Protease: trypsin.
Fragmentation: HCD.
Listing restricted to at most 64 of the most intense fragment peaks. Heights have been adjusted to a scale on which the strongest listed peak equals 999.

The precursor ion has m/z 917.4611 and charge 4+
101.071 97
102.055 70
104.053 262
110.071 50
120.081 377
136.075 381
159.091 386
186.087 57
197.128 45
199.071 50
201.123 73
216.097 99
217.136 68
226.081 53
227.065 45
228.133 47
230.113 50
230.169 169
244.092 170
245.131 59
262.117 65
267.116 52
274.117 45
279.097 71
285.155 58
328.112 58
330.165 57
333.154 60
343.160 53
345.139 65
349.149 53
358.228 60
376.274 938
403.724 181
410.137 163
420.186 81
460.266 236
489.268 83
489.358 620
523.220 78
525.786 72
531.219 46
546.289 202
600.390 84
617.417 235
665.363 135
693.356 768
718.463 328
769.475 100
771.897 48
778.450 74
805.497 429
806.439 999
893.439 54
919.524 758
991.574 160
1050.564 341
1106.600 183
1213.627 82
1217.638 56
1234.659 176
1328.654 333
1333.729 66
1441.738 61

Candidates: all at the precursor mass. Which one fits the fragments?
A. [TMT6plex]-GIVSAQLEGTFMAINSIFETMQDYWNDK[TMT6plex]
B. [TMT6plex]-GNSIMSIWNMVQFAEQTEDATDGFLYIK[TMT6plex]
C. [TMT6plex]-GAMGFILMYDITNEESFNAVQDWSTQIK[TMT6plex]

[TMT6plex]-GAMGFILMYDITNEESFNAVQDWSTQIK[TMT6plex], candidate C. Matched b and y ions by option: 1 for A, 2 for B and 19 for C.

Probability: 0.99
Annotation: y1 = 376.27, y2 = 489.36, y3 = 617.42, y4 = 718.46, y5 = 805.50, y6 = 991.57, y7 = 1106.60, y8 = 1234.66, y9 = 1333.73, b2 = 358.23, b3 = 489.27, b4 = 546.29, b5 = 693.36, b6 = 806.44, b7 = 919.52, b8 = 1050.56, b9 = 1213.63, b10 = 1328.65, b11 = 1441.74, y3-NH3 = 600.39, y8-NH3 = 1217.64, a5 = 665.36, a6 = 778.45, internal NA = 186.09, internal TN = 216.10, internal LM-CO = 217.14, internal NE-H2O = 226.08, internal VQ = 228.13, internal TQ = 230.11, internal NE = 244.09, internal LM = 245.13, internal FN = 262.12, internal WS = 274.12, internal YD = 279.10, internal NAV = 285.16, internal DIT = 330.17, internal FNA = 333.15, internal VQD = 343.16, internal TNE = 345.14, internal SFN = 349.15, internal MYD = 410.14, internal SFNA = 420.19, internal LMYD = 523.22, immonium Q = 101.07, immonium E = 102.06, immonium M = 104.05, immonium F = 120.08, immonium Y = 136.08, immonium W = 159.09, cleaved tag = 230.17